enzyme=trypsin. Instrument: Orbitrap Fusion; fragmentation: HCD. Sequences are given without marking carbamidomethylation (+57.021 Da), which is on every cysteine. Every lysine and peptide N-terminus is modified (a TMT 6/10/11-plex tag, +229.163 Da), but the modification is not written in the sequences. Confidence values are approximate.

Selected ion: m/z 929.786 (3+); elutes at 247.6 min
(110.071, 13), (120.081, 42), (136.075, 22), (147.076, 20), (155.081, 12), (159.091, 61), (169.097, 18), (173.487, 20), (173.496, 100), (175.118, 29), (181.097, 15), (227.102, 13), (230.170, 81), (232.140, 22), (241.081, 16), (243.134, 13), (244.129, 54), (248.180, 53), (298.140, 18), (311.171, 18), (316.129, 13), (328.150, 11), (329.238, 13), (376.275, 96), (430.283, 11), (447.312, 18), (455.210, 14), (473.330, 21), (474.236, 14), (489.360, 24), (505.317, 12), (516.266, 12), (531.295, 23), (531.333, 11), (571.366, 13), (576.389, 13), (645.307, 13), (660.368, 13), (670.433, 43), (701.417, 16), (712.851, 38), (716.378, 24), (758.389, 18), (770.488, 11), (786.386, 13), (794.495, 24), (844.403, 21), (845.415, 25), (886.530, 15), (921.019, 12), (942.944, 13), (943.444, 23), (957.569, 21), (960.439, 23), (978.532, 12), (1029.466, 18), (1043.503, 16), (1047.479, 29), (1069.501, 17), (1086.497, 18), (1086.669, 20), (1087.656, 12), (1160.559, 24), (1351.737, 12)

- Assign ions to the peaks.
  m/z 110.071: imm(H)
m/z 120.081: imm(F)
m/z 159.091: imm(W)
m/z 175.118: y1
m/z 230.170: whole tag
m/z 232.140: y2
m/z 516.266: y4
m/z 531.295: b3
m/z 645.307: y5
m/z 712.851: y12-NH3^2
m/z 716.378: b5
m/z 844.403: y7
m/z 845.415: b6
m/z 960.439: b7
m/z 1029.466: b8-H2O
m/z 1047.479: b8
m/z 1086.497: y9
m/z 1160.559: b9

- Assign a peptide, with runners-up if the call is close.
  SVDGQEDSIWELLNQAQEHFGR
Confidence: very high

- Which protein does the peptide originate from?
  Serotransferrin (TF, P09571), residues 259 to 280; the same sequence is also encoded elsewhere (other genes: 30).